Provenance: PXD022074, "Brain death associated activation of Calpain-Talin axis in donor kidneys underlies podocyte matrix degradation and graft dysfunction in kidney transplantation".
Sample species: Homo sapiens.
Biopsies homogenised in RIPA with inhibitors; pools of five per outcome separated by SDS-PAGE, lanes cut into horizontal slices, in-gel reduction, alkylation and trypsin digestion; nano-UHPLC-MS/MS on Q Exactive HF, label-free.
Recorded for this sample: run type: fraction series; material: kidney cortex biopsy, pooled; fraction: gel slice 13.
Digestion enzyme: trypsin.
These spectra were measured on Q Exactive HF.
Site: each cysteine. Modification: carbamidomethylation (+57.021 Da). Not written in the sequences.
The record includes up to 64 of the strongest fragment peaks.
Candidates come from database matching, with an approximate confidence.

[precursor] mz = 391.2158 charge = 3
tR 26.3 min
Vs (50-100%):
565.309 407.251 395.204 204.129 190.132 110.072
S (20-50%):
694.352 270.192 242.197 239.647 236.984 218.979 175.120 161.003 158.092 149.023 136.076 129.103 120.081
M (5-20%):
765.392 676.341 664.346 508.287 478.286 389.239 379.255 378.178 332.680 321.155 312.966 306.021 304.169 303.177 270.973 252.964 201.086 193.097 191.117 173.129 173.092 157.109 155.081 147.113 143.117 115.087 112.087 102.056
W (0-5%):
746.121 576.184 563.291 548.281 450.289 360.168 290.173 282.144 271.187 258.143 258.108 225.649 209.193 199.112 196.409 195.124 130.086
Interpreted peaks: y1 175.12, y3 395.20, y4 508.29, y5 565.31, y6 694.35, y7 765.39, b2 270.19, b3 407.25, b3(2+) 204.13, b4 478.29, b4(2+) 239.65, b5(2+) 304.17, b6 664.35, b6(2+) 332.68, y1-H2O 157.11, y1-NH3 158.09, y2-NH3 321.16, y3-NH3 378.18, y5-NH3 548.28, y6-H2O 676.34, b3-H2O 389.24, b3-H2O(2+) 195.12, a2 242.20, a3 379.26, internal AE-CO 173.09, internal AE 201.09, internal AEG 258.11, E immonium 102.06, H immonium 110.07, R-NH3 immonium 112.09, Y immonium 136.08
Assignment: RIHAEGLGYR
Match probability: 0.99
Mods: none
Chemical formula: C51H82N18O14
Intensity explained: 66%
Cleavages seen: 7 of 9
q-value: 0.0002
From protein: Xylulose kinase (XYLB, O75191)
Taxon: Homo sapiens
Observed mass: 1170.626 Da
Order not fixed by the main ion series: R1-I2, G8-Y9